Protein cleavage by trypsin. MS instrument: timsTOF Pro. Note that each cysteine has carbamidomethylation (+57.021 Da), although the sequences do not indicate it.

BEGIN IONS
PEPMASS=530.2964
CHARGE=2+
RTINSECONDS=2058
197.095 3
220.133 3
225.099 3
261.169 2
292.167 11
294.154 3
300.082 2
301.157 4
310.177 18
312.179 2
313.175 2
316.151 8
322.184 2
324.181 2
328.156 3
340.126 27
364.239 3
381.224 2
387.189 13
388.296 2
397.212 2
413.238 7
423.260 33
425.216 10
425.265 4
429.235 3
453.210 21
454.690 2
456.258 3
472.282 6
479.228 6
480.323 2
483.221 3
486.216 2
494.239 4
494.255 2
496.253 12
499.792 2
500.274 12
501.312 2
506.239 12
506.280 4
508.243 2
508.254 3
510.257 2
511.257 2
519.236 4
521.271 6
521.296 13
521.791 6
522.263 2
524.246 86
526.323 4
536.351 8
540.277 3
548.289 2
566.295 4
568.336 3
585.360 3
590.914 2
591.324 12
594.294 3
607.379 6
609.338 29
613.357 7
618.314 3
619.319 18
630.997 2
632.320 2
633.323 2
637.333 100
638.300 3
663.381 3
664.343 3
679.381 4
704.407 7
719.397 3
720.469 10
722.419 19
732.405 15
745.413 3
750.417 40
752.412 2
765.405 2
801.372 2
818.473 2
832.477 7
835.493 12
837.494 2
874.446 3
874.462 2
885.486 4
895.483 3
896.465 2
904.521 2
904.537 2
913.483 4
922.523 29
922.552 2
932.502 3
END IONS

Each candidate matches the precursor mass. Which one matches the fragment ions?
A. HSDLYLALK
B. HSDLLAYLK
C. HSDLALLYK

Option C, HSDLALLYK. The number of matched b and y ions is 8 for A, 11 for B and 14 for C.

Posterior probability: 99%
Fragment assignments: b_6 = 637.33, b_5 = 524.25, b_7 = 750.42, y_3 = 423.26, y_8 = 922.52, a_6 = 609.34, b_3 = 340.13, b_4 = 453.21, a_7 = 722.42, y_2 = 310.18, b_6-H2O = 619.32, b_7-H2O = 732.41, SDLA internal = 387.19, precursor-H2O++ = 521.30, a_5 = 496.25, y_7 = 835.49, b_5-H2O = 506.24, y_2-H2O = 292.17, y_6 = 720.47, a_4 = 425.22, SDL internal = 316.15, y_4 = 536.35, DLAL internal = 413.24, y_5 = 607.38, b_8 = 913.48, a_8 = 885.49, b_2 = 225.10, y_8-H2O = 904.52, y_7-NH3 = 818.47